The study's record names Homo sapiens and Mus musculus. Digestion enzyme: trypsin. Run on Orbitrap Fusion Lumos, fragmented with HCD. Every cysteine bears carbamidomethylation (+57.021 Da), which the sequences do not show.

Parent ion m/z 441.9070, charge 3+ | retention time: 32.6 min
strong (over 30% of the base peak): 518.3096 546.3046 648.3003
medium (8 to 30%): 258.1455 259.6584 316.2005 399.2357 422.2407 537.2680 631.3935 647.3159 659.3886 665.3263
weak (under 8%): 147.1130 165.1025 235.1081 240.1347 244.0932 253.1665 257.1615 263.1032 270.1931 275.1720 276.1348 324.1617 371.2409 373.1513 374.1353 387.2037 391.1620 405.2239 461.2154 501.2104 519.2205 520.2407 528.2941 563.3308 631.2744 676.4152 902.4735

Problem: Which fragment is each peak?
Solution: 147.11 y1; 235.11 int(DF-CO); 244.09 int(QD); 253.17 b2-NH3; 257.16 y2-H2O; 258.15 y2-NH3; 263.10 int(DF); 270.19 b2; 275.17 y2; 276.13 int(FQ); 324.16 y5-H2O^2; 371.24 a3; 391.16 int(QDF); 399.24 b3; 422.24 y3; 518.31 a4; 519.22 int(QDFQ); 520.24 y4-NH3; 528.29 b4-H2O; 537.27 y4; 546.30 b4; 631.39 a5; 647.32 y5-H2O; 648.30 y5-NH3; 659.39 b5; 665.33 y5; 902.47 b7

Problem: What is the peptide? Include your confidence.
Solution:
* IREFIQDFQK (confidence 0.99)